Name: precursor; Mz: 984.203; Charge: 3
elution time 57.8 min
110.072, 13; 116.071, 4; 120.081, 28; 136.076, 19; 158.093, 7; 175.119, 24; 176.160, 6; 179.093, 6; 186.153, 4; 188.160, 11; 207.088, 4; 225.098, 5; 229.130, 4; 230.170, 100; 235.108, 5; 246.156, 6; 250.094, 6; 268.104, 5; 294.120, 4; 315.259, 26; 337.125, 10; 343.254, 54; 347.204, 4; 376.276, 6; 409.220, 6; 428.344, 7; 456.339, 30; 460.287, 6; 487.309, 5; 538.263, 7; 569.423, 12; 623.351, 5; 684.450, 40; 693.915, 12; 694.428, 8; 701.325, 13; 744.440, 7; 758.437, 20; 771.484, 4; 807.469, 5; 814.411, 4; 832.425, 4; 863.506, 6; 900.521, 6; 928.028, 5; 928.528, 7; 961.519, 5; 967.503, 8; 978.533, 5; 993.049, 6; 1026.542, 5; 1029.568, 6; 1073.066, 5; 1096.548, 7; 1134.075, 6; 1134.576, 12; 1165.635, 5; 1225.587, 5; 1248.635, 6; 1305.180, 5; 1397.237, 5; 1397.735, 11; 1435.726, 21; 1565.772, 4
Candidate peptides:
- [+229.1629]-LILDSEEK[+229.1629]EPLEEC[+57.0215]LAYLTAR [confident]
Molecular formula: C125[13C]8H218N28[15N]2O42S; Monoisotopic mass: 2949.5775 Da; Backbone bonds with an ion: 18 of 20; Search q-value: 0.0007; Protein match: FAD synthase (Flad1, Q8R123); Position in protein: 230-250; Species: Mus musculus; Measured neutral mass: 2949.587 Da; Order not shown by the fragments: P10-L11, L15-A16
Identified fragments: y1+ at 175.119 | y2+ at 246.156 | y3+ at 347.204 | y4+ at 460.287 | y5+ at 623.351 | y7+ at 807.469 | y8+ at 967.503 | y9+ at 1096.548 | y10+ at 1225.587 | y12+ at 1435.726 | y14++ at 961.519 | y17++ at 1134.075 | y19+++ at 832.425 | b1+ at 343.254 | b2+ at 456.339 | b3+ at 569.423 | b4+ at 684.450 | b5+ at 771.484 | b6+ at 900.521 | b7+ at 1029.568 | b8++ at 693.915 | b9++ at 758.437 | b11++ at 863.506 | b12++ at 928.028 | y1-NH3+ at 158.093 | y2-NH3+ at 229.130 | a1+ at 315.259 | a2+ at 428.344 | precursor-NH3+++ at 978.533 | internal AY at 235.108 | internal EK[+229.1629] at 487.309 | Y immonium at 136.076 | cleaved tag at 230.170 | b12++ isotope at 928.528 | y17++ isotope at 1134.576

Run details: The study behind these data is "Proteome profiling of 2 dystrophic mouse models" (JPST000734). The specimen is from Mus musculus. Recorded for this sample: strain: C57BL/6 background; material: tibialis anterior muscle; health: mixed: healthy and Duchenne muscular dystrophy models; time: 16 weeks of age; multiplexed genotypes: wild type, mdx, mdx52 (3 mice each); fraction: IEF fraction 30. Digestion protease: trypsin. Precursors were fragmented using HCD; instrument: Q Exactive.